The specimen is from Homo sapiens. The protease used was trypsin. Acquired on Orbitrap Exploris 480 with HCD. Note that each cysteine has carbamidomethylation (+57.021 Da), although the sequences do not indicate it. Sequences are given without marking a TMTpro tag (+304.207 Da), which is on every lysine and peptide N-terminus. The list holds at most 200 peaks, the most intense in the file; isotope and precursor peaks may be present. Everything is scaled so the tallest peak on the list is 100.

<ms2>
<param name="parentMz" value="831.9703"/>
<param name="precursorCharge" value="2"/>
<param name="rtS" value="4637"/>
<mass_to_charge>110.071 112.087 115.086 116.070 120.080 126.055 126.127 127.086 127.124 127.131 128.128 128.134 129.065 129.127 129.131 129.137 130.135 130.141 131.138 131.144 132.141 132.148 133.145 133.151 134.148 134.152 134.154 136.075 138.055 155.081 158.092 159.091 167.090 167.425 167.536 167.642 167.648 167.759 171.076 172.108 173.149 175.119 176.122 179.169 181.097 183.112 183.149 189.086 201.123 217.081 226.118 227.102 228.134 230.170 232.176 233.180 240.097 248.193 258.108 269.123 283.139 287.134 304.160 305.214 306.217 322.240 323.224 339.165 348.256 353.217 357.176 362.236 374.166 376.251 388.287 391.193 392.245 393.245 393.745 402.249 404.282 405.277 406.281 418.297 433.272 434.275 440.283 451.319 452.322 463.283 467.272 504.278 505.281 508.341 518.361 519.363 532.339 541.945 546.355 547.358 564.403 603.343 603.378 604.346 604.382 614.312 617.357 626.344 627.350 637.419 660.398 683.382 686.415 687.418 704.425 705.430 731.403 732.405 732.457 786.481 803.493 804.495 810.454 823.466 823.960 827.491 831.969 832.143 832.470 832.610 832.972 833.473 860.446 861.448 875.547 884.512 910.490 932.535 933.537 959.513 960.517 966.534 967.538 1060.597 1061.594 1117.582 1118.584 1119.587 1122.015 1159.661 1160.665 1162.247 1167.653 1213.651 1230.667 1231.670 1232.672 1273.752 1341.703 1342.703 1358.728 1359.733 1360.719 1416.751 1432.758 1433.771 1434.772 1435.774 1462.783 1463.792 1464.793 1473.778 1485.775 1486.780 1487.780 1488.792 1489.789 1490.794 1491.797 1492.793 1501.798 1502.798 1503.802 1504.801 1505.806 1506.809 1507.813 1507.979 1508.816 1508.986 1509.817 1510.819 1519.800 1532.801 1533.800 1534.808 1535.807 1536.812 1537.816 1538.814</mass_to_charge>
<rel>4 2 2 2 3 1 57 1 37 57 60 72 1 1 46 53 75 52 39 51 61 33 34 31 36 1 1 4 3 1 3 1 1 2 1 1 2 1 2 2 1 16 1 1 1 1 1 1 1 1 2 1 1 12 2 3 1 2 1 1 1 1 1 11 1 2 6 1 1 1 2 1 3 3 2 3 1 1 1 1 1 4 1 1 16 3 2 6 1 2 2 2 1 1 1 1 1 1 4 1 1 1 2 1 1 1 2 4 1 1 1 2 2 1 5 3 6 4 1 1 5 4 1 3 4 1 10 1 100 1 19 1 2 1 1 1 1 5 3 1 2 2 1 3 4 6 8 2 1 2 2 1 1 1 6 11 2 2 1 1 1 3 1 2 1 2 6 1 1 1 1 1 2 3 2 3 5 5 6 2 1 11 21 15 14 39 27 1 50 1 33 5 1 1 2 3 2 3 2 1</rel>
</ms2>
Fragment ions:
y1 175.119
y2 304.160
y3 391.193
y4 504.278
y5 603.343
y6 731.403
y7 860.446
y8 959.513
y10 1117.582
y11 1230.667
b1 433.272
b2 546.355
b3 603.378
b4 704.425
b5 803.493
b6 932.535
b7 1060.597
b8 1159.661
y1-NH3 158.092
y2-NH3 287.134
y3-NH3 374.166
y11-NH3 1213.651
b4-H2O 686.415
a1 405.277
a2 518.361
precursor^2 831.969
int. VQ(deam)Q 357.176
imm R-NH3 112.087
cleaved tag 305.214
tag reporter 126.127
tag reporter 127.124
tag reporter 127.131
tag reporter 128.128
tag reporter 128.134
tag reporter 129.127
tag reporter 129.131
tag reporter 129.137
tag reporter 130.135
tag reporter 130.141
tag reporter 131.138
tag reporter 131.144
tag reporter 132.141
tag reporter 132.148
tag reporter 133.145
tag reporter 133.151
tag reporter 134.148
tag reporter 134.152
tag reporter 134.154
y1+i 176.122
cleaved tag+i 306.217
a1+i 406.281
b1+i 434.275
y4+i 505.281
a2+i 519.363
b2+i 547.358
y5+i 604.346
b3+i 604.382
b4-H2O+i 687.418
b4+i 705.430
y6+i 732.405
b5+i 804.495
y7+i 861.448
b6+i 933.537
b7+i 1061.594
b8+i 1160.665
Rank 1: QLGTVQ(deam)QVISER
Confidence: 99%
PTMs: deamidation on Q6; Theoretical neutral mass: 1661.9273 Da; Error: -0.7 ppm; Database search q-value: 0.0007; Protein match: Collagen alpha-3(VI) chain (COL6A3, P12111); Species: Homo sapiens